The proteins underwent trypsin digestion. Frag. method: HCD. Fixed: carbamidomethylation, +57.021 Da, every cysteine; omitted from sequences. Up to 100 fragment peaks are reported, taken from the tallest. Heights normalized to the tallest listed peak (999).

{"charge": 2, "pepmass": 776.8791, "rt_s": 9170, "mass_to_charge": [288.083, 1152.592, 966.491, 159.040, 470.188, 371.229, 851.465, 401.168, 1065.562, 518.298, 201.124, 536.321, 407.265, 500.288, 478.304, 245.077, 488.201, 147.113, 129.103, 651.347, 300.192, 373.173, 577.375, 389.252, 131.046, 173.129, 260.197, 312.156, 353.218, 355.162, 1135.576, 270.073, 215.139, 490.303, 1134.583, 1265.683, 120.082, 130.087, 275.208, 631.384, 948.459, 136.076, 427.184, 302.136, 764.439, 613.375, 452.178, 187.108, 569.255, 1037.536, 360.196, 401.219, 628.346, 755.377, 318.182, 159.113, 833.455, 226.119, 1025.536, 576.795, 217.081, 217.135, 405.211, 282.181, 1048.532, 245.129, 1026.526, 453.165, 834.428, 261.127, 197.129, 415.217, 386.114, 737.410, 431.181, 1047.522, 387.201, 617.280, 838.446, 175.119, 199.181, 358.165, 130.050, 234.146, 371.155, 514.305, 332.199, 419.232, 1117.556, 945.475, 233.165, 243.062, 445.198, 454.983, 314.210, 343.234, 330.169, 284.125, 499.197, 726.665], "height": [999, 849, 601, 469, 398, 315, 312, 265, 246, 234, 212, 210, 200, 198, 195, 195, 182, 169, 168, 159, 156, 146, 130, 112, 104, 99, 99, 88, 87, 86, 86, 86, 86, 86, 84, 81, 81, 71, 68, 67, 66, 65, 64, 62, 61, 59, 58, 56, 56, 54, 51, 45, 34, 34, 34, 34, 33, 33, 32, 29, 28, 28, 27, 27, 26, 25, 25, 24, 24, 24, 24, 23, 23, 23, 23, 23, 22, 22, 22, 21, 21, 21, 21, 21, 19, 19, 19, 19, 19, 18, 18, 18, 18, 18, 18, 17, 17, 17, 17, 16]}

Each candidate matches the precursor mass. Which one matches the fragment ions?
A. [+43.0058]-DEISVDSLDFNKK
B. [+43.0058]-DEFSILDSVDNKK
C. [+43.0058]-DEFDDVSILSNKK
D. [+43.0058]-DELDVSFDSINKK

Select A ([+43.0058]-DEISVDSLDFNKK). The b and y ion matches total 16 for A, 6 for B, 6 for C and 10 for D.

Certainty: 0.99
Marked peaks: 120.082 immonium F | 129.103 y1-H2O+ | 130.087 y1-NH3+ | 131.046 a1+ | 147.113 y1+ | 159.040 b1+ | 159.113 internal-SV-CO | 173.129 internal-IS-CO | 187.108 internal-SV | 201.124 internal-IS | 270.073 b2-H2O+ | 275.208 y2+ | 282.181 internal-ISV-H2O | 284.125 internal-SVD-H2O | 288.083 b2+ | 300.192 internal-ISV | 302.136 internal-SVD | 312.156 internal-EIS-H2O | 330.169 internal-EIS | 373.173 a3+ | 389.252 y3+ | 401.168 b3+ | 415.217 internal-ISVD | 431.181 internal-DSLD | 470.188 b4-H2O+ | 488.201 b4+ | 536.321 y4+ | 569.255 b5-H2O+ | 576.795 y10++ | 651.347 y5+ | 764.439 y6+ | 833.455 y7-H2O+ | 851.465 y7+ | 966.491 y8+ | 1048.532 y9-NH3+ | 1065.562 y9+ | 1134.583 y10-H2O+ | 1135.576 y10-H2O+ isotope | 1152.592 y10+ | 1265.683 y11+